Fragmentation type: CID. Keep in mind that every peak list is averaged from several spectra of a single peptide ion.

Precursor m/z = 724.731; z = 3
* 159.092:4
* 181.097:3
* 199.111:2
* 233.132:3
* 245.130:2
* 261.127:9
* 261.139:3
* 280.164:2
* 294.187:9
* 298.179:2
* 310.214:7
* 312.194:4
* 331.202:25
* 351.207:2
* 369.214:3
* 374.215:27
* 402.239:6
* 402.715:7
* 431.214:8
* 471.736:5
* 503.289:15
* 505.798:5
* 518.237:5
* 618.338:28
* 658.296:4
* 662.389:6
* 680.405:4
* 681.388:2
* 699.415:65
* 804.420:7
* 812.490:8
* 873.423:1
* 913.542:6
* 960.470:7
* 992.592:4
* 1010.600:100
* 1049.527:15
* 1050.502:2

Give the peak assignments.
331.202 [y3 +PSK] | 402.239 [y4 +A] | 503.289 [y5 +T] | 699.415 [y7 +PV] | 812.490 [y8 +L] | 913.542 [y9 +T] | 1010.600 [y10 +P] | 505.798 [y10^2+] | 261.127 [b2 +M(+15.99)L] | 374.215 [b3 +L] | 618.338 [b5 +PF] | 804.420 [b6 +W] | 1049.527 [b9 +SSA] | 681.388 [y7-H2O] | 992.592 [y10-H2O] | 310.214 [b3-CH4SO] | 960.470 [b8-H2O] | 233.132 [a2] | 181.097 [int PT-H2O] | 199.111 [int PT] | 245.130 [int PF] | 280.164 [int PVT-H2O] | 294.187 [int LPT-H2O] | 298.179 [int PVT] | 312.194 [int LPT] | 369.214 [int SALP] | 431.214 [int PFW] | 518.237 [int PFWS] | 159.092 [immonium W]

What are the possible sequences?
1. M(+15.99)LLPFWSSALPTLPVTAPSK | firm, 99%

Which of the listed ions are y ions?
y3, y4, y5, y7, y8, y9 and y10.